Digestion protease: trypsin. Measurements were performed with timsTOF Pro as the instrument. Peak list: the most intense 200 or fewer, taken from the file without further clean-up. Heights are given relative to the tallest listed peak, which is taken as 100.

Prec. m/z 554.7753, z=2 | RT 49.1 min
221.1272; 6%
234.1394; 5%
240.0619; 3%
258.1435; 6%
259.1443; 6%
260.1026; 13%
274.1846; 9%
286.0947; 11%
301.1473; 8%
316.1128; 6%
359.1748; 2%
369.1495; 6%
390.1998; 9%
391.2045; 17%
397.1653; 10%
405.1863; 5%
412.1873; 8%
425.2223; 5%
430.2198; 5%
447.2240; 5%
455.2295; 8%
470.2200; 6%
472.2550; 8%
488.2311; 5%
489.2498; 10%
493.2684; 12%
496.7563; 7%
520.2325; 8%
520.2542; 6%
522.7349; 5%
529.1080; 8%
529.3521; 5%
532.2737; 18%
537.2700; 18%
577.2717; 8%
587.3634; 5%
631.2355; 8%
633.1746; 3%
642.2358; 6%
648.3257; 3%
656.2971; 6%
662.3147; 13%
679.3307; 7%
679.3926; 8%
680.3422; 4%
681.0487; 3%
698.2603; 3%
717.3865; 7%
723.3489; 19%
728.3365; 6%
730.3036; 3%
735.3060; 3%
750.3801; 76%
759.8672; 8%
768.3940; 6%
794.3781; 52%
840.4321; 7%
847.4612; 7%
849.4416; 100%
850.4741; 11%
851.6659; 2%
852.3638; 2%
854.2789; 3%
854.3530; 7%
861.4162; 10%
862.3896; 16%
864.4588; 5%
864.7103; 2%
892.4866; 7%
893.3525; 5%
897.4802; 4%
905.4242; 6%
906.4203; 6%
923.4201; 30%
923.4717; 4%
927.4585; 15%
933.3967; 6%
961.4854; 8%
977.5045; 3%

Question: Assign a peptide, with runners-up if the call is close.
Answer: MQVAFEEVR
Posterior probability: 99%

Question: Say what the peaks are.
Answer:
mz,ion
849.4416,y7
750.3801,y6
532.2737,y4
662.3147,y5-NH3
260.1026,b2
489.2498,y8^2+
274.1846,y2
577.2717,b5
679.3307,y5
430.2198,b4
425.2223,y7^2+
977.5045,y8
359.1748,b3

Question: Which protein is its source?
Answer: ABC-type multidrug transport system, ATPase and permease component (SAMN05444388_102198, A0A1M5IPG6), residues 187 to 195; it is shared, with other genes numbering 1.

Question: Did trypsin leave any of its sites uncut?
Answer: None were missed.

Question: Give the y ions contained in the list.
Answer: y2, y4, y5, y6, y7 and y8.

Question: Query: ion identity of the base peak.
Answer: m/z 849.4416 = y7; the last 7 residues (VAFEEVR), charge 1+.